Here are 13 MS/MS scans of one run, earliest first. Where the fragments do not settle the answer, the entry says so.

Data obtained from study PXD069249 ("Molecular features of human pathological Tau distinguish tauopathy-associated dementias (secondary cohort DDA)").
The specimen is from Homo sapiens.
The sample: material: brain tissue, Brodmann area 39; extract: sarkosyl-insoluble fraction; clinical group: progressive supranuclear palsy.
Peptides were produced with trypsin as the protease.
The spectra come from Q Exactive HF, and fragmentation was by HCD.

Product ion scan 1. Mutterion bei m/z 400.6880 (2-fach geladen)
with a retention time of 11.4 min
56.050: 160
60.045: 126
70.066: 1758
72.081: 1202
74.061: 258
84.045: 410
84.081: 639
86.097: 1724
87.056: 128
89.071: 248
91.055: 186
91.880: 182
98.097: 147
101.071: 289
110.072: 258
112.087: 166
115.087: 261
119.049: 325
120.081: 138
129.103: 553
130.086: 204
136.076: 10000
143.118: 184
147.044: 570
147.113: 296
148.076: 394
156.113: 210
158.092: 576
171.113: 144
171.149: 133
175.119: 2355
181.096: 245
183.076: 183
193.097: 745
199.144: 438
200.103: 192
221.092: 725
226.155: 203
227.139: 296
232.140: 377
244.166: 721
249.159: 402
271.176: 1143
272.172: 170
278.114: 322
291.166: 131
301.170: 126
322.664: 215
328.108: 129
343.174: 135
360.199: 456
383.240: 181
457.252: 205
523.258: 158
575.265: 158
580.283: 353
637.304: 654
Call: GGYYGAGR (less likely, 35%); alternatively other (more likely than not, 65%)
Labelled peaks: [(87.056, "a2"), (112.087, "imm. R-17"), (136.076, "imm. Y"), (158.092, "y1-17"), (175.119, "y1"), (193.097, "internal-GY-28"), (221.092, "internal-GY"), (232.140, "y2"), (278.114, "b3"), (343.174, "y4-17"), (360.199, "y4"), (523.258, "y5")]

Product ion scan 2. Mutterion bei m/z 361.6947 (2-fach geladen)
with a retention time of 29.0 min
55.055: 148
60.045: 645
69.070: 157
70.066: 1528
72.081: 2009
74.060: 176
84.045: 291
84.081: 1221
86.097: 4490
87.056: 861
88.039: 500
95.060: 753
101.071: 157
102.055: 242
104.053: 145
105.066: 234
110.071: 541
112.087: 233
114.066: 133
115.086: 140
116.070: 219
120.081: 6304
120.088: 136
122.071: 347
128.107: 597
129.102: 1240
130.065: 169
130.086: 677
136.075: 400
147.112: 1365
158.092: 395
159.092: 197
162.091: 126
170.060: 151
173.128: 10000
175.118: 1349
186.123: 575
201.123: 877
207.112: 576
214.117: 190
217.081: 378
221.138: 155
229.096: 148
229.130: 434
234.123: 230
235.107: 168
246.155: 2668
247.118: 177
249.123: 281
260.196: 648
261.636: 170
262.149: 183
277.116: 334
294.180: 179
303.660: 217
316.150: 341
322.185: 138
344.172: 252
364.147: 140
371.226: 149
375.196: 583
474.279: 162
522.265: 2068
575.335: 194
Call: not identified

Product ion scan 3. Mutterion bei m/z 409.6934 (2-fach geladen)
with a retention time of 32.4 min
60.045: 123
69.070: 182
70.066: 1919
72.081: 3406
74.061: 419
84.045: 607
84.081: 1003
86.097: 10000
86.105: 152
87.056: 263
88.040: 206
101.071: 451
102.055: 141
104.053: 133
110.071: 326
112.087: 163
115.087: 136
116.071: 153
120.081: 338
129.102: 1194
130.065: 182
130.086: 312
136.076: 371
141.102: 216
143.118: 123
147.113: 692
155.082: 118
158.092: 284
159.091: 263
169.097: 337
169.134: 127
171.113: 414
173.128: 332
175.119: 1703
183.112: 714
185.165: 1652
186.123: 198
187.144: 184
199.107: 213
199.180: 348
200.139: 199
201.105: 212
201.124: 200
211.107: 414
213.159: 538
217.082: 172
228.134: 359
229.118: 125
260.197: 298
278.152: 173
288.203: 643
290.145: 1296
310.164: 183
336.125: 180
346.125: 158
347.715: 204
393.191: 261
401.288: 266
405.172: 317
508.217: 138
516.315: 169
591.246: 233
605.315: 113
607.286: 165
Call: no peptide assigned

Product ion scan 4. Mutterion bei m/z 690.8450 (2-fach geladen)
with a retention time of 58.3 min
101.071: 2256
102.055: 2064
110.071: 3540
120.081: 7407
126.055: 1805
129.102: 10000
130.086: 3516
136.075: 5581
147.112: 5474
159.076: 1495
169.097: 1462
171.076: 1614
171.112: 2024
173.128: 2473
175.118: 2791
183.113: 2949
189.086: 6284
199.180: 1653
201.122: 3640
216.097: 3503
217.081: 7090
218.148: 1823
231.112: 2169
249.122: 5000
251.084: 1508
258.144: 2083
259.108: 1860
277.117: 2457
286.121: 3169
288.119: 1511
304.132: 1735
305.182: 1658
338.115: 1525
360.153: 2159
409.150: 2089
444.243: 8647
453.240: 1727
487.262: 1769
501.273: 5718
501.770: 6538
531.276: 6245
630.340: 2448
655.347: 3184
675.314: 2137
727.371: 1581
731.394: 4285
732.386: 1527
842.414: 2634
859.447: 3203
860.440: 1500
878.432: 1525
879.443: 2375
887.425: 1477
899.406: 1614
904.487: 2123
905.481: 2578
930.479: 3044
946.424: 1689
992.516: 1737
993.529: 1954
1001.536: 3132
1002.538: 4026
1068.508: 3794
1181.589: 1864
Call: LSCFAQTVSPAEK (almost certain, 99%)
Molecular formula: C60H97N15O20S; Share of listed intensity explained: 41%; Protein: Fascin (FSCN1, Q16658)
Labelled peaks: [(101.071, "imm. Q"), (102.055, "imm. E"), (120.081, "imm. F"), (129.102, "y1-18"), (130.086, "y1-17"), (147.112, "y1"), (173.128, "a2"), (183.113, "b2-18"), (201.122, "b2"), (258.144, "y2-18"), (286.121, "b3-18"), (304.132, "b3"), (338.115, "internal-SCF"), (409.150, "internal-SCFA"), (444.243, "y4"), (531.276, "y5"), (630.340, "y6"), (731.394, "y7"), (842.414, "y8-17"), (859.447, "y8"), (930.479, "y9")]

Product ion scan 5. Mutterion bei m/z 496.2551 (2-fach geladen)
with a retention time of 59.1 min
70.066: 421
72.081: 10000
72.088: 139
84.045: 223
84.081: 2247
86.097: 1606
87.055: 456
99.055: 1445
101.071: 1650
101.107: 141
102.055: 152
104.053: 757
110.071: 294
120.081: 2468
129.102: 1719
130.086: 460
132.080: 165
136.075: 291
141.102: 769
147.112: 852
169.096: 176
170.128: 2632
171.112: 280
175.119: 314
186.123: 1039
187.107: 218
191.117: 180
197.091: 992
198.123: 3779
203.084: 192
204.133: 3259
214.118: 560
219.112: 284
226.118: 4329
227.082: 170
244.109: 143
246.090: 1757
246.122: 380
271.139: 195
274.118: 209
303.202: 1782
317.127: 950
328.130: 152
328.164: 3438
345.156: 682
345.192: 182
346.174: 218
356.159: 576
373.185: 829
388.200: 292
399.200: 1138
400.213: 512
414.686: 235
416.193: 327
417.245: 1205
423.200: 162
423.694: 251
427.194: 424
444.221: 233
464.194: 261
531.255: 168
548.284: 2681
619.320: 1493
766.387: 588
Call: unassigned

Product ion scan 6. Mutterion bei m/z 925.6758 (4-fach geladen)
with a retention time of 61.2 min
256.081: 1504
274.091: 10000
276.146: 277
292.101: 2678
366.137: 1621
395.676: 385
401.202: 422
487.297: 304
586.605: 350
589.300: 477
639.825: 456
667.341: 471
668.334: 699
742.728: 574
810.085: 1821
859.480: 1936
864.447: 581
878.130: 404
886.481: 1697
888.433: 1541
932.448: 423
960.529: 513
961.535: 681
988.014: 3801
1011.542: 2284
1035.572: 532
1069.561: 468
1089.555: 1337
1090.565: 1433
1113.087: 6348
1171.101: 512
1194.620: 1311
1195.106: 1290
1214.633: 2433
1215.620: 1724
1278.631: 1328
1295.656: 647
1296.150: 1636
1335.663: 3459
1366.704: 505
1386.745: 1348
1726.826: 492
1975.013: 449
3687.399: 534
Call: none found

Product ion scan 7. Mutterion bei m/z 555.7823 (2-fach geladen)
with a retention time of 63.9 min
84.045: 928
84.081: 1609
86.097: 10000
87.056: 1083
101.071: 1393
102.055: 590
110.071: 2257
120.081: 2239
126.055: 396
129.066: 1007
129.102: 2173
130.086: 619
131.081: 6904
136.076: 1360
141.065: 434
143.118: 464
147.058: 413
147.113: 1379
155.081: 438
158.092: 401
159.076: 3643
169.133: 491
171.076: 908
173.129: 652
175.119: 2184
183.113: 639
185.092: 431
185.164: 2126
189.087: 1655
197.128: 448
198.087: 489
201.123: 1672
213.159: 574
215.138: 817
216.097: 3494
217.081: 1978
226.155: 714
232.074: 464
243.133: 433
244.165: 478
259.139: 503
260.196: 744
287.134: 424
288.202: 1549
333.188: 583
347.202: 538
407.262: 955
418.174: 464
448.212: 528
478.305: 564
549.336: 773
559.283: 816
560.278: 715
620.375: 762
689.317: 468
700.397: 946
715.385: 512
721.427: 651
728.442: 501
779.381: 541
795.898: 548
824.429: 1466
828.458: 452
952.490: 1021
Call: SAGACTAAAFLK (almost certain, 99%)
Molecular formula: C48H79N13O15S; Share of listed intensity explained: 56%; Protein: Cytosol aminopeptidase (LAP3, P28838)
Labelled peaks: [(84.081, "imm. K-17"), (86.097, "imm. L/I"), (101.071, "internal-AG-28"), (120.081, "imm. F"), (129.066, "internal-AG"), (129.102, "y1-18"), (130.086, "y1-17"), (131.081, "a2"), (141.065, "b2-18"), (147.113, "y1"), (159.076, "b2"), (198.087, "b3-18"), (216.097, "b3"), (232.074, "internal-GAC"), (259.139, "a4"), (260.196, "y2"), (287.134, "b4"), (407.262, "y3"), (478.305, "y4"), (549.336, "y5"), (620.375, "y6"), (721.427, "y7"), (824.429, "y8"), (952.490, "y10")]

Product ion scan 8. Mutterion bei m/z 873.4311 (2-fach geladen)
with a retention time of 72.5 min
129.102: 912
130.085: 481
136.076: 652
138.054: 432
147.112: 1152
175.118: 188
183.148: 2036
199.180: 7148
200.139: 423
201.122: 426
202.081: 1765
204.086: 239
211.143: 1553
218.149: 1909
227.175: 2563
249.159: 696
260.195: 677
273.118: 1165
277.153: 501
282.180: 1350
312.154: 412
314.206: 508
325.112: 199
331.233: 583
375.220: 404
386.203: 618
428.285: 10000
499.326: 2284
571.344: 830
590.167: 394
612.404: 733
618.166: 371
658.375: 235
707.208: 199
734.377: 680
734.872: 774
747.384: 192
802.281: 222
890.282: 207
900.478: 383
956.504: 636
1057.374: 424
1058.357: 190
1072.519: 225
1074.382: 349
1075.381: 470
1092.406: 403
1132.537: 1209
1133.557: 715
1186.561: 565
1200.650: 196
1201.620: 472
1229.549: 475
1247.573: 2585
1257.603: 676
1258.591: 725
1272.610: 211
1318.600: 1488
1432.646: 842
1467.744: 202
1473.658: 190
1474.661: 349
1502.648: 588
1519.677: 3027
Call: no confident match

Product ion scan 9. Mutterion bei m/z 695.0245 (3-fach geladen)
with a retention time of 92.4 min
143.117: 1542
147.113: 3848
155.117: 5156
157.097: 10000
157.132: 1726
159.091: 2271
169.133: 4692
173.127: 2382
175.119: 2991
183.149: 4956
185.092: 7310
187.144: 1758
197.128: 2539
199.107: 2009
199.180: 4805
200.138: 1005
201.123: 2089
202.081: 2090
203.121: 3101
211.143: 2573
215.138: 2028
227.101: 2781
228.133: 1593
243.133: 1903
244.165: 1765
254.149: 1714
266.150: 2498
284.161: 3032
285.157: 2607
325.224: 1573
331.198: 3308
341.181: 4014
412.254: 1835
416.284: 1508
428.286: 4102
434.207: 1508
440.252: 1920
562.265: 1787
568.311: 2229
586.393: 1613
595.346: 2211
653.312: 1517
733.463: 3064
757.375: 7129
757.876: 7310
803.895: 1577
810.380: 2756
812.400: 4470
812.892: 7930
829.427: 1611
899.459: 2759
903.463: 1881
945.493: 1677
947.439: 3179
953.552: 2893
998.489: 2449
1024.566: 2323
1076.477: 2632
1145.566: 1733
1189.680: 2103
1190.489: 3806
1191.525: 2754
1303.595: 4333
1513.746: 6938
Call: unassigned

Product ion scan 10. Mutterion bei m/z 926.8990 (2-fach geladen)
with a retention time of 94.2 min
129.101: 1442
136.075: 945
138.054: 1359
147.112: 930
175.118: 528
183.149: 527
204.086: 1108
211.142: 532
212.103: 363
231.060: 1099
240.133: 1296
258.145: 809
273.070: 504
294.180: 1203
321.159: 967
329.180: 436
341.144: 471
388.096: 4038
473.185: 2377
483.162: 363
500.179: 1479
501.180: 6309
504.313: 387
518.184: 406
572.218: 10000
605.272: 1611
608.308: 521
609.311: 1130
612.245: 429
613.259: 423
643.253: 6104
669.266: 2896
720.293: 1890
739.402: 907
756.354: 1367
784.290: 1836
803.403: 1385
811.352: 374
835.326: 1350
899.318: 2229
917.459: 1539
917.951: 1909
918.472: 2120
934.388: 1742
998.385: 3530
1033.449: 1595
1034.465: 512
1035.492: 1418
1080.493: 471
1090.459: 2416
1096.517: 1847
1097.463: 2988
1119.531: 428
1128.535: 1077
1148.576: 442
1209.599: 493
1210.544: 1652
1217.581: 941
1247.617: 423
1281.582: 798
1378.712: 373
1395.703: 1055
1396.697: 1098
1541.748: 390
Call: no peptide assigned

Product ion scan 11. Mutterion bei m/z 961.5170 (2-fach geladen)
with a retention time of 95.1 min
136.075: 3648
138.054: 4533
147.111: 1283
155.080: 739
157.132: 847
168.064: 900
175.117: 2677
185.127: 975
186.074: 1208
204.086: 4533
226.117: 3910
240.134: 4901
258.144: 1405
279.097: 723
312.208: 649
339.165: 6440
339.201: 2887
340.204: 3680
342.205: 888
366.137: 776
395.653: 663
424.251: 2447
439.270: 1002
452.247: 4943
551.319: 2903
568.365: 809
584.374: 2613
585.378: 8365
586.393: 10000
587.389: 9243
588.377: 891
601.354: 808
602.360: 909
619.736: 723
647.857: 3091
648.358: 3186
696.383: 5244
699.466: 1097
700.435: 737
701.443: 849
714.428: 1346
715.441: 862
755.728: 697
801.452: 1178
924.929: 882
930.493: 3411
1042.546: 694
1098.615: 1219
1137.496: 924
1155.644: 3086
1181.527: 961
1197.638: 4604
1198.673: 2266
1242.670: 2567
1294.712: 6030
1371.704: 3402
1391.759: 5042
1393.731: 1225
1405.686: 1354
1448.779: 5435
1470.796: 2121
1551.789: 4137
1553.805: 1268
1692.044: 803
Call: GTVLCGPPPAVENASLIGAR (highly likely, 90%)
Molecular formula: C83H140N24O26S; Share of listed intensity explained: 28%; Protein: Neurocan core protein (NCAN, O14594)
Labelled peaks: [(175.117, "y1"), (240.134, "b3-18"), (258.144, "b3"), (647.857, "y13^2+"), (648.358, "y13^2+ 13C"), (696.383, "y14^2+"), (801.452, "y8"), (930.493, "y9"), (1294.712, "y13"), (1391.759, "y14"), (1448.779, "y15"), (1551.789, "y16")]

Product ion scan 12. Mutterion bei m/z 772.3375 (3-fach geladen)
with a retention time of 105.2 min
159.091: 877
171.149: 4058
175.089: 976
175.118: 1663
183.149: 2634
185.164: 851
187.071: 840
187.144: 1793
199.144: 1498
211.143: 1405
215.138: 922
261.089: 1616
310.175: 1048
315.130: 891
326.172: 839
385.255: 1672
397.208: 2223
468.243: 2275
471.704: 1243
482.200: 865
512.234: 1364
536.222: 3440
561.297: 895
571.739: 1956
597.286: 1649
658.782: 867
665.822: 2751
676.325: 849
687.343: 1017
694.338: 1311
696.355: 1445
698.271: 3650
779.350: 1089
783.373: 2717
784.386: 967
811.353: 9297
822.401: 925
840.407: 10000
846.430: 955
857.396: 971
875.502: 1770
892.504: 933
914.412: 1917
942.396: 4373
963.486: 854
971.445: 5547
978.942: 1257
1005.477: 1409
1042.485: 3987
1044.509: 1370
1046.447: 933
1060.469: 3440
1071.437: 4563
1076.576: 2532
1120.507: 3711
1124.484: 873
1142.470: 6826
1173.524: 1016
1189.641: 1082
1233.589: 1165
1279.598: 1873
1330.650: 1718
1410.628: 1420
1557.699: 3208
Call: no peptide assigned
Part of the spectrum fits: TIPIDGNFFTYTR (2+, m/z 772.89): y1 175.118, b2 215.138, y5 687.343, y8 1005.477, y9 1120.507, y10 1233.589, y11 1330.650

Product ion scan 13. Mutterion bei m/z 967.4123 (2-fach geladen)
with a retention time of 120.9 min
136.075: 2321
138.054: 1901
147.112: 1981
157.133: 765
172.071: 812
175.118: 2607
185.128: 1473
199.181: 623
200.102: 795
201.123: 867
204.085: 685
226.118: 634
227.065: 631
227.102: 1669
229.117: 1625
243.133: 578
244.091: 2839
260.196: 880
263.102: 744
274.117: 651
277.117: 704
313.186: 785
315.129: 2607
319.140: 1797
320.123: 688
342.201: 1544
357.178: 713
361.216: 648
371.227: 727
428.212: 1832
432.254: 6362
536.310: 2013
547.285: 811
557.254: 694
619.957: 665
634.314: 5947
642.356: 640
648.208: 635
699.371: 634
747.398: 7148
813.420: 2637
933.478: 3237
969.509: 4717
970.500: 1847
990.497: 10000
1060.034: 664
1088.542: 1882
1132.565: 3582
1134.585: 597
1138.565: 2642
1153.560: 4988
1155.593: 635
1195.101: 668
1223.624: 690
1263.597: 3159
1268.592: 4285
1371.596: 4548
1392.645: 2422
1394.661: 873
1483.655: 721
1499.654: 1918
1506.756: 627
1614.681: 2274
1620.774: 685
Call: unknown
Part of the spectrum fits: IAQDLEMYGVNYFEIK (2+, m/z 966.97): y1 147.112, b2 185.128, y2 260.196, b3 313.186, b4 428.212, y4 536.310, y5 699.371, y6 813.420, y8 969.509, y9 1132.565, y11 1392.645